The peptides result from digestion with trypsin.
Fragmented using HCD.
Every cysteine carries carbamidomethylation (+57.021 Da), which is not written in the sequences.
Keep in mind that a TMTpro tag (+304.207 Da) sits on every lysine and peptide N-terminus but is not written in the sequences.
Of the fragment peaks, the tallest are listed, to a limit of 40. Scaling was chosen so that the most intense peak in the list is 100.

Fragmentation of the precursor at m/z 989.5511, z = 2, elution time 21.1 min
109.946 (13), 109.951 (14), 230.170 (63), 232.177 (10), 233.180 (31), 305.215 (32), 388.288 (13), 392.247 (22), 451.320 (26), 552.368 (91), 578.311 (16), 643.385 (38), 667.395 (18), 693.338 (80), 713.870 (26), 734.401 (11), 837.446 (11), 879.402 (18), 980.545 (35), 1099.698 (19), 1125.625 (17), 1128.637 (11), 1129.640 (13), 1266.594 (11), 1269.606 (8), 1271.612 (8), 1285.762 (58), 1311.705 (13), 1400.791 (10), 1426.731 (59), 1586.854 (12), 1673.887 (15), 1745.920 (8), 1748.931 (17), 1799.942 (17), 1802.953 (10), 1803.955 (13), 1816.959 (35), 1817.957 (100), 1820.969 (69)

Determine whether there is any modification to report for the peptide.
No, nothing to report.

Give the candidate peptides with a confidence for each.
SGEDGEKDTK
Assignment confidence: 99%
Other contenders: none found

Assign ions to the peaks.
tag ion = 305.215 | b1 = 392.247 | y1 = 451.320 | y2 = 552.368 | b3 = 578.311 | y6^2 = 643.385 | y3 = 667.395 | b4 = 693.338 | b8^2 = 713.870 | int(DGEK) = 734.401 | b6 = 879.402 | prec-18^2 = 980.545 | y4 = 1099.698 | y6 = 1285.762 | b7 = 1311.705 | y7 = 1400.791 | b8 = 1426.731 | y9 = 1586.854